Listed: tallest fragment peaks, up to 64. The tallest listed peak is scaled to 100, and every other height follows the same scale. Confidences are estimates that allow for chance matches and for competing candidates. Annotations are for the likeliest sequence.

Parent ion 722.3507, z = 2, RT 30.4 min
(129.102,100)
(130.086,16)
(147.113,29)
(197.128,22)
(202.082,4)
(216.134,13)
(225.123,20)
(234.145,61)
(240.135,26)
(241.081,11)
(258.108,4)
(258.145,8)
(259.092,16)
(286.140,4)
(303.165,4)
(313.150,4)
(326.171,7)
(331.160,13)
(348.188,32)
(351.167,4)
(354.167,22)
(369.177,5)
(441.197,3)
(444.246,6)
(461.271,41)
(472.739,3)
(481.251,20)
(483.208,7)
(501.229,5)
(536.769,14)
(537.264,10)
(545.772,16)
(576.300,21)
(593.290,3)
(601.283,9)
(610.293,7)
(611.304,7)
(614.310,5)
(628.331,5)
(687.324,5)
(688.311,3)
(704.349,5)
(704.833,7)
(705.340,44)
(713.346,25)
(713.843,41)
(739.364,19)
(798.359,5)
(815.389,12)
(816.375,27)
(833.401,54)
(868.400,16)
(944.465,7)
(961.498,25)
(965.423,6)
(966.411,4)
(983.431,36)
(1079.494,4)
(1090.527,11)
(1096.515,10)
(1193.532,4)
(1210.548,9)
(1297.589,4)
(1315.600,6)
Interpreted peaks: 147.113 y1 +K; 234.145 y2 +S; 348.188 y3 +N; 461.271 y4 +L; 576.300 y5 +D; 705.340 y6 +E; 833.401 y7 +Q; 961.498 y8 +K; 481.251 y8^2; 1090.527 y9 +E; 545.772 y9^2; 610.293 y10^2 +E; 225.123 b2 +(pyro)-QL; 354.167 b3 +E; 483.208 b4 +E; 611.304 b5 +K; 739.364 b6 +Q; 868.400 b7 +E; 983.431 b8 +D; 1096.515 b9 +L; 1210.548 b10 +N; 1297.589 b11 +S; 129.102 y1-H2O; 130.086 y1-NH3; 216.134 y2-H2O; 331.160 y3-NH3; 444.246 y4-NH3; 687.324 y6-H2O; 688.311 y6-NH3; 815.389 y7-H2O; 816.375 y7-NH3; 944.465 y8-NH3; 472.739 y8-NH3^2; 536.769 y9-H2O^2; 537.264 y9-NH3^2; 601.283 y10-H2O^2; 593.290 b5-H2O; 965.423 b8-H2O; 966.411 b8-NH3; 1079.494 b9-NH3; 1193.532 b10-NH3; 197.128 a2; 326.171 a3; 713.346 prec-H2O^2; 713.843 prec-NH3^2; 202.082 int. NS; 240.135 int. EK-H2O; 241.081 int. EE-H2O; 258.108 int. QE; 258.145 int. EK; 259.092 int. EE; 501.229 int. KQED
Plausible peptides:
1) (pyro)-QLEEKQEDLNSK (firm, 99%)
Calculated monoisotopic mass: 1442.6889 Da
Error: -1.4 ppm
Intensity explained: 94%
Protein match: B30.2/SPRY domain-containing protein (si:ch211-14a17.10, A0A8P4GA14)
Location: 509-520
Neutral mass: 1442.687 Da
Order not fixed by the main ion series: Q1-L2

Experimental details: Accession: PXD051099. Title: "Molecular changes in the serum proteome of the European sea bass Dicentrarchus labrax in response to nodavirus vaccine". Organism: Dicentrarchus labrax. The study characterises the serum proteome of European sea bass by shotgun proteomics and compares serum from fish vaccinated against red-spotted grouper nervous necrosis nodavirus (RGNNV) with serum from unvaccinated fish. The sample: material: blood serum. Digestion enzyme: trypsin. The spectra were recorded on Orbitrap Exploris 480.